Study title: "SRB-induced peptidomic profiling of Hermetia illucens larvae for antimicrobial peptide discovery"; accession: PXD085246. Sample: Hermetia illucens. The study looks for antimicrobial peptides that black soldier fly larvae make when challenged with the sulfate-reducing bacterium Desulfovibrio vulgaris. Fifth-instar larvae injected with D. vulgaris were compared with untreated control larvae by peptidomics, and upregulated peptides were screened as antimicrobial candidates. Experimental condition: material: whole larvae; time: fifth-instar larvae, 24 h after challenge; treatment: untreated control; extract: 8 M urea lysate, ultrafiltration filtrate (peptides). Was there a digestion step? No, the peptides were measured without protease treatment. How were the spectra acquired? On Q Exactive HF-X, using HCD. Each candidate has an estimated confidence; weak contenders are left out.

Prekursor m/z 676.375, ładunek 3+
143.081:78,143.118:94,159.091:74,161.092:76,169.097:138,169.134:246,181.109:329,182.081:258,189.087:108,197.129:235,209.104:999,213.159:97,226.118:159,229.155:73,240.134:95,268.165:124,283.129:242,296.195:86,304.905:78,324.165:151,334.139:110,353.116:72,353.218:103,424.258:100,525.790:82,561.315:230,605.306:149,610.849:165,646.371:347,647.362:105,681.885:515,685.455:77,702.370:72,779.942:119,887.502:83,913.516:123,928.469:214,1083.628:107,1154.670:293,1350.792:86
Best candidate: HAPVVAPAVAHAVAAPVVSTY, high
Formula: C94H147N25O25
Theoretical neutral mass: 2026.1000 Da
Explained intensity: 65%
Measured neutral mass: 2026.103 Da
Fragment ions: AA internal (143.081), ST-CO internal (161.092), AP internal (169.097), PV-CO internal (169.134), a(2) (181.109), y(1) (182.081), ST internal (189.087), PV internal (197.129), b(2) (209.104), APA internal (240.134), APV internal (268.165), y(2) (283.129), PVV internal (296.195), b(11)++ (525.790), b(12)++ (561.315), b(13)++ (610.849), b(14)++ (646.371), b(15)++ (681.885), b(17)++ (779.942)